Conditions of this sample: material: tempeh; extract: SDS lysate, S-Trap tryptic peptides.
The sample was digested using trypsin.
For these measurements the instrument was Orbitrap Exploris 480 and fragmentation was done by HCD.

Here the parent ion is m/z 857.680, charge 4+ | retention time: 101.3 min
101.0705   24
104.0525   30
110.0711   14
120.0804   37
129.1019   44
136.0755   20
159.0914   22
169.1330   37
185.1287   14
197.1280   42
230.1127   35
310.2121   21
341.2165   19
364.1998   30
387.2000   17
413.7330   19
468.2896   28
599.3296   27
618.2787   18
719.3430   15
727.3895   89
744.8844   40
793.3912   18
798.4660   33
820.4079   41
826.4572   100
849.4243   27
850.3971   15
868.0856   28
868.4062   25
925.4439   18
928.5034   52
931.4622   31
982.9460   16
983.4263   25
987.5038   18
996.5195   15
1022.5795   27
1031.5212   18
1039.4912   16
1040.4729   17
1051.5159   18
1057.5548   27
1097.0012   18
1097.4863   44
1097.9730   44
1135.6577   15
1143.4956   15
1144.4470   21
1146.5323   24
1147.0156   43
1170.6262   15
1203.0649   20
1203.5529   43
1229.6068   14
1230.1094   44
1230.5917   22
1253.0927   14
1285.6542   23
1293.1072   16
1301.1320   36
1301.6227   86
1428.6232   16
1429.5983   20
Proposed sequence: RTPLMQVPVLVDLN[Deamidated]GNHLWVN[Deamidated]C[Carbamidomethyl]EQQYSSK
Reliability: 35%
Not ruled out: RTPLMQVPVLVDLN[Deamidated]GNHLWVNC[Carbamidomethyl]EQ[Deamidated]QYSSK (15%); RTPLMQVPVLVDLN[Deamidated]GNHLWVNC[Carbamidomethyl]EQQ[Deamidated]YSSK (10%); RTPLMQVPVLVDLN[Deamidated]GN[Deamidated]HLWVNC[Carbamidomethyl]EQQYSSK (10%); none of these (30%)
These differ only in where the modification sits.
Observed mass: 3426.691 Da
Peak identities, assuming the first: 101.0705 Q immonium; 104.0525 M immonium; 110.0711 H immonium; 129.1019 y1-H2O; 136.0755 Y immonium; 159.0914 W immonium; 169.1330 internal VP-CO; 197.1280 internal VP; 310.2121 internal PVL; 364.1998 b6²⁺; 413.7330 b7²⁺; 468.2896 b4; 599.3296 b5; 727.3895 b6; 793.3912 y27⁴⁺; 798.4660 a7; 826.4572 b7; 868.0856 y22³⁺; 983.4263 y16²⁺; 1022.5795 b9; 1097.4863 y18²⁺; 1135.6577 b10; 1144.4470 y9; 1147.0156 y19²⁺; 1203.5529 y20²⁺; 1253.0927 y21²⁺; 1293.1072 y22-NH3²⁺; 1301.6227 y22²⁺; 1429.5983 y11